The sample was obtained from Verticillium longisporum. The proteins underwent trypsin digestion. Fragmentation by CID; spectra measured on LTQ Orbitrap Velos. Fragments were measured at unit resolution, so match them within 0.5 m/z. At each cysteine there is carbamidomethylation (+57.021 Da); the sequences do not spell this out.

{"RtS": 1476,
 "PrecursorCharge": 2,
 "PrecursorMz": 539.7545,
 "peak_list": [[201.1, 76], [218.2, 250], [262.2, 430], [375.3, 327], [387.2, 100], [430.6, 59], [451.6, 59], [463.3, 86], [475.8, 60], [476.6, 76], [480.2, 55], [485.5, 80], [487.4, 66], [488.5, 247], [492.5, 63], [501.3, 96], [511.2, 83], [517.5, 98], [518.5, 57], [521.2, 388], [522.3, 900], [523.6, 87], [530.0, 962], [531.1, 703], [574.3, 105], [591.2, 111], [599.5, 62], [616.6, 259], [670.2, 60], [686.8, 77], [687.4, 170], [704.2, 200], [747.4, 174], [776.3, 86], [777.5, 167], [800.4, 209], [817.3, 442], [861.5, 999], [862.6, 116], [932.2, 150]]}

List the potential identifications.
{"GCNMQIIDK": "99%"}

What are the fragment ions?
262.2 y2, 375.3 y3, 488.5 y4, 616.6 y5, 747.4 y6, 861.5 y7, 511.2 y8++, 218.2 b2, 463.3 b4, 591.2 b5, 704.2 b6, 817.3 b7, 932.2 b8, 599.5 y5-NH3, 201.1 b2-NH3, 574.3 b5-NH3, 687.4 b6-NH3, 800.4 b7-NH3, 862.6 y7 isotope

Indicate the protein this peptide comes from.
Allergen Asp f 4 like protein (HYQ45_000607, A0A8I3AXF4), residues 117 to 125 (other genes whose proteins hold it: 4).

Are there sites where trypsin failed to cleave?
Zero missed sites.

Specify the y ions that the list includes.
y2, y3, y4, y5, y6, y7 and y8.